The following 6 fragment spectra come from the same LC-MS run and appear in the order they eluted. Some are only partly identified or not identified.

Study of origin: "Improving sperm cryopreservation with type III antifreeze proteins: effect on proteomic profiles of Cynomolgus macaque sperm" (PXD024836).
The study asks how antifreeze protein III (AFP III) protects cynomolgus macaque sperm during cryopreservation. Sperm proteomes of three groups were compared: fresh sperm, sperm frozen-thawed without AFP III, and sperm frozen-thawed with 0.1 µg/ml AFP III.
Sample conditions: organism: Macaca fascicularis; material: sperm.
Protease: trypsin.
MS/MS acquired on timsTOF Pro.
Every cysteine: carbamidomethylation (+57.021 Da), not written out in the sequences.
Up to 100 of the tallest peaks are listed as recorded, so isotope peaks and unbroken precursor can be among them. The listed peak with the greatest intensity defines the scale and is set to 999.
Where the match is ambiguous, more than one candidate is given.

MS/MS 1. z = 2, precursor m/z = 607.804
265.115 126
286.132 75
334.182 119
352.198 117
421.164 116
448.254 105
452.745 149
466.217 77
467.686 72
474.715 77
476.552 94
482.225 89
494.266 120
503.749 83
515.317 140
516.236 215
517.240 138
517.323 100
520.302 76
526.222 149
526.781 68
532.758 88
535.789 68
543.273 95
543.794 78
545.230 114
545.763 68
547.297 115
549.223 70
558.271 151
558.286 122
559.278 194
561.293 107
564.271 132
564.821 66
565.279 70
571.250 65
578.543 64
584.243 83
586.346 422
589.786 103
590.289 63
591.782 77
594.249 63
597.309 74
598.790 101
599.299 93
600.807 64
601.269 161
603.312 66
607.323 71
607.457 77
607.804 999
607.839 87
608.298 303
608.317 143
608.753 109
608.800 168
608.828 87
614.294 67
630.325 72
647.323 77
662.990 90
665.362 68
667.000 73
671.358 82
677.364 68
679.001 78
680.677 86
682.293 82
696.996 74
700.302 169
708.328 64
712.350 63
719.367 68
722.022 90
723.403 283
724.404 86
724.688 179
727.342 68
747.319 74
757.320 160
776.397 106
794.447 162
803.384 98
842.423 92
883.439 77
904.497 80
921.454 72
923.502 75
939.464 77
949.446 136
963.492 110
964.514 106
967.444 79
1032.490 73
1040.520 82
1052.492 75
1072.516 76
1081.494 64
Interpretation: EYQAHAGPITK
Reliability: confident, 99%
Cleavages seen: 6 of 10 | Peptide ends: one end was not made by the enzyme
Ions assigned:
265.115,a2
421.164,b3
452.745,y9-18(2+)
515.317,y5
586.346,y6
598.790,prec-18(2+)
599.299,prec-17(2+)
607.804,prec(2+)
682.293,b6-18
700.302,b6
723.403,y7
724.404,y7 13C
757.320,b7
794.447,y8
904.497,y9-18
939.464,a9
949.446,b9-18
967.444,b9

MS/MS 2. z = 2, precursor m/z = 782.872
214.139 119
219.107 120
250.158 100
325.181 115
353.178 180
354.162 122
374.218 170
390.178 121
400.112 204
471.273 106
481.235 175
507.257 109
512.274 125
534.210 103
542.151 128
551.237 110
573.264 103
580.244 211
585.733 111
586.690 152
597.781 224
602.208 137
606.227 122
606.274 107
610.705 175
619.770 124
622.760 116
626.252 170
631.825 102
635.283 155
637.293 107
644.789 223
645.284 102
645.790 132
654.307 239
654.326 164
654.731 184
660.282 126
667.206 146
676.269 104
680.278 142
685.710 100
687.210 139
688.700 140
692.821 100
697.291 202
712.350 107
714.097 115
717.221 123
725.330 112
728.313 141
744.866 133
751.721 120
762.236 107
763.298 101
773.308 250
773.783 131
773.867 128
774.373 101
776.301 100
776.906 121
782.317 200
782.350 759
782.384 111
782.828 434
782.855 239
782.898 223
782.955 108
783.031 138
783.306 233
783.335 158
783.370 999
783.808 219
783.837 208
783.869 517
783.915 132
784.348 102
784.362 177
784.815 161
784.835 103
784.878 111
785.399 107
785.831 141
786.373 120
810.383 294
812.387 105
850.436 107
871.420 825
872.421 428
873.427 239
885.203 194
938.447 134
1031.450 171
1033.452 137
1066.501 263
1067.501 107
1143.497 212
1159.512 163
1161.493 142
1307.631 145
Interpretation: EQLQQQLQQHGPM
Reliability: fairly confident, 90%
Cleavages seen: 6 of 12 | Peptide ends: one end was not made by the enzyme
Ions assigned:
353.178,b3-18
354.162,b3-17
481.235,b4-18
597.781,y10(2+)
654.326,y11(2+)
680.278,y6-17
697.291,y6
773.867,prec-18(2+)
774.373,prec-18(2+) 13C
810.383,y7
850.436,b7-18
938.447,y8
1066.501,y9
1067.501,y9 13C
1307.631,y11

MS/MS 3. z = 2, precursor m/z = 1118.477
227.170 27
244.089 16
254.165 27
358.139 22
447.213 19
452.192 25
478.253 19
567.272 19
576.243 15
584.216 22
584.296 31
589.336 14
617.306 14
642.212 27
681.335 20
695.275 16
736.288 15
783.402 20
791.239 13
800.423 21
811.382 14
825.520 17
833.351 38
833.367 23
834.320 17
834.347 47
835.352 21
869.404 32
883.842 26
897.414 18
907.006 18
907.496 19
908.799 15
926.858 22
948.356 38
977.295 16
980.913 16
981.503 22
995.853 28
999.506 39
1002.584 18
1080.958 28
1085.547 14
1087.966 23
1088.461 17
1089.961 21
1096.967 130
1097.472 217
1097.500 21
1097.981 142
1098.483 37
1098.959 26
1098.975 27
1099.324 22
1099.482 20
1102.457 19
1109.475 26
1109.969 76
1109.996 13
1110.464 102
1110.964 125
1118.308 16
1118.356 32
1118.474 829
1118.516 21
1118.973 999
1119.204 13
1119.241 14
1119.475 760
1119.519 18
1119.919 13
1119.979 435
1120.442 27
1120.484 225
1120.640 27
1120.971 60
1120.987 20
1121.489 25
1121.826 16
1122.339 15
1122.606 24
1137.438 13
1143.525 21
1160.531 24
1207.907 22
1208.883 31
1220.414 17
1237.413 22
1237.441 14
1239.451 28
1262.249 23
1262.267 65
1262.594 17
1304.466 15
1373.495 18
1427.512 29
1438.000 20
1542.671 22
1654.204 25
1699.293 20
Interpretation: LLNENPFK[Carbamyl]CEDPCEGENK
Reliability: tentative, 40%
Ions assigned:
227.170,b2
447.213,y4
567.272,b5-17
584.296,b5
736.288,y6
811.382,b7-17
833.351,y7
883.842,y14(2+)
948.356,y8
981.503,b8-18
999.506,b8
1109.475,prec-18(2+)
1109.969,prec-17(2+)
1110.464,prec-17(2+) 13C
1110.964,prec-17(2+) 13C2
1118.474,prec(2+)
1118.973,prec(2+) 13C
1119.475,prec(2+) 13C2
1119.979,prec(2+) 13C3
1220.414,y10-17
1237.441,y10

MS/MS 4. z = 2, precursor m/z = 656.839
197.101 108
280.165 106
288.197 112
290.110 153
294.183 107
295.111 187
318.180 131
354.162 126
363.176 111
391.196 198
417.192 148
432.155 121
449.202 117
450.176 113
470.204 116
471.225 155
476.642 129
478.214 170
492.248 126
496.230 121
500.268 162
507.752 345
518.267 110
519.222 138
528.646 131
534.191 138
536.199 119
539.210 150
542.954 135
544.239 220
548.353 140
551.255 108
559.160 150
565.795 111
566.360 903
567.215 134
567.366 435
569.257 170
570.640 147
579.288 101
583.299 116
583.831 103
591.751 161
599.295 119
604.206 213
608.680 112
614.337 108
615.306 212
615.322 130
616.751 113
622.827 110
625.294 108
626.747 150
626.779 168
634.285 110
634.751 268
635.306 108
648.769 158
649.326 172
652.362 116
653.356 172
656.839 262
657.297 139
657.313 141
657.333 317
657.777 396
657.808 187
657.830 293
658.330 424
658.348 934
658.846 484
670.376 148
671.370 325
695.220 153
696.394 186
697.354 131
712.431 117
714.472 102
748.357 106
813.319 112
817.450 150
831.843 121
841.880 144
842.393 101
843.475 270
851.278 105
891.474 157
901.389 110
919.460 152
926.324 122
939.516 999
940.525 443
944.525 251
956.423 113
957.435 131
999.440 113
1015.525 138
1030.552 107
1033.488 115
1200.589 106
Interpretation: SPIDT[Dehydrated]FPTDPIK
Reliability: doubtful, 20%
Alternatives: SPID[Dehydrated]TFPTDPIK [doubtful, 15%]; S[Dehydrated]PIDTFPTDPIK [doubtful, 5%]
Localization is not certain.
Ions assigned, assuming the first:
280.165,b3-18
496.230,b5
625.294,b6-18
652.362,y6-18
653.356,y6-17
670.376,y6
817.450,y7
956.423,b9
957.435,b9 13C
1015.525,y9

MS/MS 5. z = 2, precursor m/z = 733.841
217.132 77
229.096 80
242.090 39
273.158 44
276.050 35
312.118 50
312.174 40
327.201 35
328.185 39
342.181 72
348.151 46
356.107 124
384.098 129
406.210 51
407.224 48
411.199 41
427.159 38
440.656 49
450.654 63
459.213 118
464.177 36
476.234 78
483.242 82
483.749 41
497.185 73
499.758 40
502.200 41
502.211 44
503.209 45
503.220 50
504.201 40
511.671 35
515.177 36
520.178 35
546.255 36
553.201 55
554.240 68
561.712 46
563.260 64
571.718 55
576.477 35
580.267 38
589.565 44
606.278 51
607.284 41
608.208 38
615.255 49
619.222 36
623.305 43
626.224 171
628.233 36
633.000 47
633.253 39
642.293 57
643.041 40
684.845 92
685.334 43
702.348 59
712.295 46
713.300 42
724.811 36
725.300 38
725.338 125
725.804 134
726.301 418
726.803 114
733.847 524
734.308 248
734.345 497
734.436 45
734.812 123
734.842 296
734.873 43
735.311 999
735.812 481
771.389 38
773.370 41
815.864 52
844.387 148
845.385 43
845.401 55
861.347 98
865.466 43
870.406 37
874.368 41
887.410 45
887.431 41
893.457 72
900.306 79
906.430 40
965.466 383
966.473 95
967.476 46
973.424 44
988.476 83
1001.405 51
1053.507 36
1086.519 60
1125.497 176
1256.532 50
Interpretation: PLMCPFDVTMQK
Reliability: tentative, 55%
Ions assigned:
342.181,b3
406.210,y3
483.242,y8(2+)
502.211,b4
554.240,y9-18(2+)
563.260,y9(2+)
725.338,prec-17(2+)
861.347,b7
965.466,y8
966.473,y8 13C
967.476,y8 13C2
1125.497,y9
1256.532,y10

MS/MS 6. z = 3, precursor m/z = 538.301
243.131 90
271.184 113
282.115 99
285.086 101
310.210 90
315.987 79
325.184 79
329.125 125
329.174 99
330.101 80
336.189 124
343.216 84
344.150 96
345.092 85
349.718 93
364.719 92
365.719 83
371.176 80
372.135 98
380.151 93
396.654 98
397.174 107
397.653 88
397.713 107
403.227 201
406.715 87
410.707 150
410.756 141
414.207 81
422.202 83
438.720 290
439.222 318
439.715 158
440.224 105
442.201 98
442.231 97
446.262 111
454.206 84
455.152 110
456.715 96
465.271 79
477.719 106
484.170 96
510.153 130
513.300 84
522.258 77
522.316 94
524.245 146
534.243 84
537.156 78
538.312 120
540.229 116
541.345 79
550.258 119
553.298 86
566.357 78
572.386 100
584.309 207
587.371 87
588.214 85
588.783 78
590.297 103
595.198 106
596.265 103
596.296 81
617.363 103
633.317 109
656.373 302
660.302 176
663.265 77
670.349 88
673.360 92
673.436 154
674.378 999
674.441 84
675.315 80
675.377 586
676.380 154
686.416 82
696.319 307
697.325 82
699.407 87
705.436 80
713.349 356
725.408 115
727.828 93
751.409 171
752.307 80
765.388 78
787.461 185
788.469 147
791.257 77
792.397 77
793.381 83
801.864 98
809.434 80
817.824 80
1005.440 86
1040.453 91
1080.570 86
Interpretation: K[Carbamyl]QNLGELIGTLNAAK
Reliability: fairly confident, 90%
Cleavages seen: 7 of 14
Ions assigned:
329.174,y7-17(2+)
397.174,b3-17
403.227,y4
414.207,b3
584.309,b5
617.363,y6
656.373,y7-18
674.378,y7
675.377,y7 13C
676.380,y7 13C2
696.319,b6-17
697.325,b6-17 13C
713.349,b6
787.461,y8
788.469,y8 13C
1080.570,b10-17